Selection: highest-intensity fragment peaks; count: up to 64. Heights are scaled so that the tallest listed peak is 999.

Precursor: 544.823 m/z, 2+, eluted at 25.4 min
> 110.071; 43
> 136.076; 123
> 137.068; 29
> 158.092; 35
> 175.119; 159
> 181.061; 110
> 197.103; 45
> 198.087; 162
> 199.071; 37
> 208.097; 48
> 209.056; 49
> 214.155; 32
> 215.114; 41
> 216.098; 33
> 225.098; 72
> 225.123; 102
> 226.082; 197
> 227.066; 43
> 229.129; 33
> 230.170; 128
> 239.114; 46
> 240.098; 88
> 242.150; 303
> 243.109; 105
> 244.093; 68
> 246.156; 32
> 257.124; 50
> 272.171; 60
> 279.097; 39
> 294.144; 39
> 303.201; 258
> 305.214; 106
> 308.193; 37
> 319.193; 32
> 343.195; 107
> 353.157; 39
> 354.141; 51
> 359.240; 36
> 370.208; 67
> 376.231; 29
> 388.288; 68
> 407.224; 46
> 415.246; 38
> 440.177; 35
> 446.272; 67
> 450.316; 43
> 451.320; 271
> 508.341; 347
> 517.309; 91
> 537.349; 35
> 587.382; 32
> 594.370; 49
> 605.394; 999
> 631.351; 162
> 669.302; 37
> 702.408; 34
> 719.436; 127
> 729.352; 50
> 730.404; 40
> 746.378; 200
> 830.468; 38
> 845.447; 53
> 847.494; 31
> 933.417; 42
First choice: LQQNPGK[+304.2071] [very strong]
Molecular formula: C41[13C]7H82N12[15N]2O14 | Calculated monoisotopic mass: 1087.6310 Da | Intensity explained: 41% | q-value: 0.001 | From protein: TBC1 domain family member 10A (Tbc1d10a, P58802) | Residues: 131-137 | Measured neutral mass: 1087.631 Da | Residues whose order the peaks leave open: L1-Q2
Fragment annotation:
214.155: a2
225.123: b2-NH3
242.150: b2
305.214: intact tag
370.208: b3
451.320: y1
508.341: y2
587.382: y3-H2O
605.394: y3
702.408: y4-NH3
719.436: y4
830.468: y5-NH3
847.494: y5

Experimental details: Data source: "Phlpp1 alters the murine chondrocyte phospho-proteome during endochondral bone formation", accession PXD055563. The sample was obtained from Mus musculus. Experimental condition: material: chondrocytes; extract: total protein (unenriched); fraction: 07. Proteins were digested with trypsin. Data acquired on Orbitrap Fusion Lumos.